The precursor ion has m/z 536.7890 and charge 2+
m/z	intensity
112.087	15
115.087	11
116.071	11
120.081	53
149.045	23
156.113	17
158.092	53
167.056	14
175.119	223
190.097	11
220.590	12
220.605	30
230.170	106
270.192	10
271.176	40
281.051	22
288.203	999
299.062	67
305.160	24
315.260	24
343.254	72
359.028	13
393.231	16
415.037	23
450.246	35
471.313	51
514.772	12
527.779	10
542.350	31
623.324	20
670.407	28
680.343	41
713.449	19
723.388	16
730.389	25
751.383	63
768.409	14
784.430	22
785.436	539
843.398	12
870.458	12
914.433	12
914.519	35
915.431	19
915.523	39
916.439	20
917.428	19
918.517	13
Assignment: [TMT6plex]-YTEGAFR
Match confidence: 90%
PTMs: a TMT 6/10/11-plex tag on the N-terminus
Calculated monoisotopic mass: 1071.5552 Da
Error: +7.7 ppm
Share of listed intensity explained: 23%
Bonds covered: 5 of 6
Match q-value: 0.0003
Observed mass: 1071.563 Da
Labelled peaks: {"y1": 175.12, "y4": 450.25, "b1": 393.23, "b3": 623.32, "b4": 680.34, "b5": 751.38, "y1-NH3": 158.09, "y2-NH3": 305.16, "a5": 723.39, "parent-H2O^2": 527.78, "Imm-R-NH3": 112.09, "Imm-F": 120.08, "intact tag": 230.17}

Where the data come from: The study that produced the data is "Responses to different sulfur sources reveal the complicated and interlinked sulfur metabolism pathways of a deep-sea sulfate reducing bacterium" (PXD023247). The specimen is from Oceanidesulfovibrio marinus. Conditions of this sample: run type: fraction series; strain: CS1; material: cells. Digestion protease: trypsin. The fragmentation method was HCD, and the measurements were made on Q Exactive Plus.